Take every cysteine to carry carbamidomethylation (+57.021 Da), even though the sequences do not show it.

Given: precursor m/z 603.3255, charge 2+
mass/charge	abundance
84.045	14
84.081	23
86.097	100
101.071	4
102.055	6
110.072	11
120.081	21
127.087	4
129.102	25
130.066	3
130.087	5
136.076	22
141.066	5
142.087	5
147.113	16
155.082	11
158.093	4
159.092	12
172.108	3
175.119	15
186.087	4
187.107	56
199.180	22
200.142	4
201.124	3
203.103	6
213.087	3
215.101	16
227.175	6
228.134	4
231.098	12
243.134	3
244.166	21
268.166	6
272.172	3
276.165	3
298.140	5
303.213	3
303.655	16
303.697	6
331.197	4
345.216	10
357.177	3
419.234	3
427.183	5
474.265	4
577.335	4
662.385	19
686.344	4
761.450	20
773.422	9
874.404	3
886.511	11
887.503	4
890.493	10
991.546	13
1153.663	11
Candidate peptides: {"DVTEVGIFTPK": "99%"}
Modified residues: none
Calculated monoisotopic mass: 1204.6340 Da
Matched intensity: 64%
Bond coverage: 7 of 10
Protein's organism: Streptococcus mutans
Neutral mass: 1204.636 Da
Specificity: one end was not made by the enzyme
Ions assigned: 147.113 y1 | 244.166 y2 | 345.216 y3 | 662.385 y6 | 761.450 y7 | 890.493 y8 | 991.546 y9 | 215.101 b2 | 129.102 y1-H2O | 130.087 y1-NH3 | 474.265 y4-H2O | 298.140 b3-H2O | 427.183 b4-H2O | 187.107 a2 | 201.124 int. VT | 203.103 int. TE-CO | 213.087 int. TE-H2O | 231.098 int. TE | 84.045 immonium E-H2O | 84.081 immonium K-NH3 | 86.097 immonium L/I | 102.055 immonium E | 120.081 immonium F

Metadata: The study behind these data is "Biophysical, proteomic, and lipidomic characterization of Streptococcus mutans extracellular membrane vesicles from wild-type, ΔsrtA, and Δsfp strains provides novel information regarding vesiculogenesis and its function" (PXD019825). The sample derives from Streptococcus mutans serotype C. Protease used: trypsin. Spectrometer: Q Exactive HF.